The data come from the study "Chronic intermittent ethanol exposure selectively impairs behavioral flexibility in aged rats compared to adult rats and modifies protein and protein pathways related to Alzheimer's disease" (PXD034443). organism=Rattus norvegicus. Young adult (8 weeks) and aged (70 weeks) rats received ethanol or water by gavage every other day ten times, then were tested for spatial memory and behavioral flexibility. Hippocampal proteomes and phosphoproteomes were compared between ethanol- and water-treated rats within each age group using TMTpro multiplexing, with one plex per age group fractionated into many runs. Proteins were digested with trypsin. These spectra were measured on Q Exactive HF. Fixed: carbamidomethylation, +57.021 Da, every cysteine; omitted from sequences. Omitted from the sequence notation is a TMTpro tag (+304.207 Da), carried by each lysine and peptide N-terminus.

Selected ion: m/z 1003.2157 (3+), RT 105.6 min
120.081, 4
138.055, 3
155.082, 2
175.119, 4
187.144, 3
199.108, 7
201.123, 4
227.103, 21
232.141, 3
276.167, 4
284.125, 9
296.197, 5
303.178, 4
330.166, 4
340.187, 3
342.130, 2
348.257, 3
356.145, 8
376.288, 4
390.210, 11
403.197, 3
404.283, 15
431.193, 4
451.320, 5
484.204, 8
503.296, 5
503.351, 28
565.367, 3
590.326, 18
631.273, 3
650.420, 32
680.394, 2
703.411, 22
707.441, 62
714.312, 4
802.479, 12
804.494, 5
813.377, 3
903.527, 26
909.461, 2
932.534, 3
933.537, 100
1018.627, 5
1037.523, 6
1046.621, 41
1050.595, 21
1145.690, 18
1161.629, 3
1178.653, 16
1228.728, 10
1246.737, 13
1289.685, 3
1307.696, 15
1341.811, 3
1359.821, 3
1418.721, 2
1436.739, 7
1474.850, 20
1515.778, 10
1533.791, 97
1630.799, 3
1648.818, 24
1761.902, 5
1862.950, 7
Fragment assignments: 175.119 [y(1)] | 232.141 [y(2)] | 303.178 [y(3)] | 390.210 [y(4)] | 503.296 [y(5)] | 590.326 [y(6)] | 703.411 [y(7)] | 802.479 [y(8)] | 903.527 [y(9)] | 1050.595 [y(10)] | 1178.653 [y(11)] | 1307.696 [y(12)] | 1436.739 [y(13)] | 1533.791 [y(14)] | 1648.818 [y(15)] | 1761.902 [y(16)] | 1862.950 [y(17)] | 404.283 [b(1)] | 503.351 [b(2)] | 650.420 [b(3)] | 707.441 [b(4)] | 804.494 [b(5)] | 933.537 [b(6)] | 1046.621 [b(7)] | 1145.690 [b(8)] | 1246.737 [b(9)] | 1359.821 [b(10)] | 1474.850 [b(11)] | 1161.629 [y(11)-NH3] | 1289.685 [y(12)-H2O] | 1418.721 [y(13)-H2O] | 1515.778 [y(14)-H2O] | 1630.799 [y(15)-H2O] | 1228.728 [b(9)-H2O] | 1341.811 [b(10)-H2O] | 376.288 [a(1)] | 1018.627 [a(7)] | 155.082 [internal-GP] | 199.108 [internal-PE-CO] | 201.123 [internal-VT] | 227.103 [internal-PE] | 284.125 [internal-GPE] | 330.166 [internal-TLD] | 340.187 [internal-PEL] | 342.130 [internal-DPE] | 356.145 [internal-PEE] | 431.193 [internal-FGPE] | 484.204 [internal-PEEQ] | 631.273 [internal-PEEQF] | 120.081 [imm F]
Proposed peptide: VVFGPELVTLDPEEQFTVLSLSAGR
Certainty: 0.99
Alternatives: none
Mods: only the fixed ones
Calculated monoisotopic mass: 3006.6238 Da
Error: +0.5 ppm
Share of listed intensity explained: 94%
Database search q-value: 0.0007
Order not shown by the fragments: none